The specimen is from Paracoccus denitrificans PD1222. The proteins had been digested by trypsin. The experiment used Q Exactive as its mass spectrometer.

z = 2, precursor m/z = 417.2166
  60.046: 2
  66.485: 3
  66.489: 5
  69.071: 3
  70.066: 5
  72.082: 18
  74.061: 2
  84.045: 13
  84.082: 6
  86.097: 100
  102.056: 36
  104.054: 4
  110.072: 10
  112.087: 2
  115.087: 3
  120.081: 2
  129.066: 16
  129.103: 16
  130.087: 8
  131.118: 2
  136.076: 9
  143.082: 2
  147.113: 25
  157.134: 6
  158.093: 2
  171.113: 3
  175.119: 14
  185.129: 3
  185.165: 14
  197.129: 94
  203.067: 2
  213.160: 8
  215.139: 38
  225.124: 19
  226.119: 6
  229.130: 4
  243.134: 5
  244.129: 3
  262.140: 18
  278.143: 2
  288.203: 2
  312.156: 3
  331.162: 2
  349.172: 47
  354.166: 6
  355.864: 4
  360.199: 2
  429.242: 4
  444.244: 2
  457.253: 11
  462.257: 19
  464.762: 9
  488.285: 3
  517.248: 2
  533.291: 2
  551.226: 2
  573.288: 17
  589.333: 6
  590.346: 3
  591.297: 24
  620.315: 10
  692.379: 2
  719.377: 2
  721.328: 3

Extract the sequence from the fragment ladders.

Neutral mass 832.419 Da (precursor m/z 417.2166, 2+).

The y series goes from the C-terminus, and its starting value is water plus a proton (19.018):
y1 147.113: +128.095 = K
y2 262.140: +115.027 = D
y3 349.172: +87.032 = S
y4 462.257: +113.085 = L/I
y5 591.297: +129.040 = E
MH+ exceeds the last y ion by 242.13, corresponding to possibly E + L/I, or K + N (order not shown)

From these steps alone: [242.13]ELSDK. L is written for L/I.

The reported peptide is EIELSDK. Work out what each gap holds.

- EI: calculated 242.127, observed 242.13
The peptide's calculated mass is 832.418 Da.

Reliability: 99%
Matched peaks: 147.113 (y1), 262.140 (y2), 349.172 (y3), 462.257 (y4), 591.297 (y5), 243.134 (b2), 129.103 (y1-H2O), 130.087 (y1-NH3), 244.129 (y2-H2O), 331.162 (y3-H2O), 444.244 (y4-H2O), 573.288 (y5-H2O), 225.124 (b2-H2O), 354.166 (b3-H2O), 102.056 (a1), 215.139 (a2), 203.067 (int SD), 60.046 (S immonium), 84.045 (E-H2O immonium), 84.082 (K-NH3 immonium), 86.097 (L/I immonium)